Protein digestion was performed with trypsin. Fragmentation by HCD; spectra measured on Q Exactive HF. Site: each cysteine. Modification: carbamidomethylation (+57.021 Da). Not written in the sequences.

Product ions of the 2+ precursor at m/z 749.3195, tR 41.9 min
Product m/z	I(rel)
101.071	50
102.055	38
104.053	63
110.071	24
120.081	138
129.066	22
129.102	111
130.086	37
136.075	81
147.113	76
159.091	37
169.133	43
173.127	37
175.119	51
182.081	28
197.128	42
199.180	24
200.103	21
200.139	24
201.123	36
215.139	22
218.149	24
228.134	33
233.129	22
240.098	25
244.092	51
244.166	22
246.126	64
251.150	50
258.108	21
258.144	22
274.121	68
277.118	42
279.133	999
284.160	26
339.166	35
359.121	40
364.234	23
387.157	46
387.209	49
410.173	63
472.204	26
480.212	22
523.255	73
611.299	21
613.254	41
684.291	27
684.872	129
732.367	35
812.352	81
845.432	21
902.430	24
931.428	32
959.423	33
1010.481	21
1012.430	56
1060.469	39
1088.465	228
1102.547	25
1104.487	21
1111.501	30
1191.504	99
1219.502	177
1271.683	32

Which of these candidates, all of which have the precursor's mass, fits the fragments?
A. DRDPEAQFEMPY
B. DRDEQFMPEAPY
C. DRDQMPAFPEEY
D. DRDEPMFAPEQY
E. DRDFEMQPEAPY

A
For the b and y ions, the match counts are 11 for A, 4 for B, 3 for C, 3 for D and 4 for E.

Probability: 99%
What each peak is: y2 = 279.133, b9 = 1088.465, b10 = 1219.502, immonium F = 120.081, a10 = 1191.504, immonium Y = 136.075, b7 = 812.352, immonium M = 104.053, y3 = 410.173, immonium Q = 101.071, b3 = 387.157, int(FE) = 277.118, b5 = 613.254, a9 = 1060.469, immonium E = 102.055, b8 = 959.423, a8 = 931.428, y1 = 182.081, b6 = 684.291, b8++ = 480.212, int(AQ) = 200.103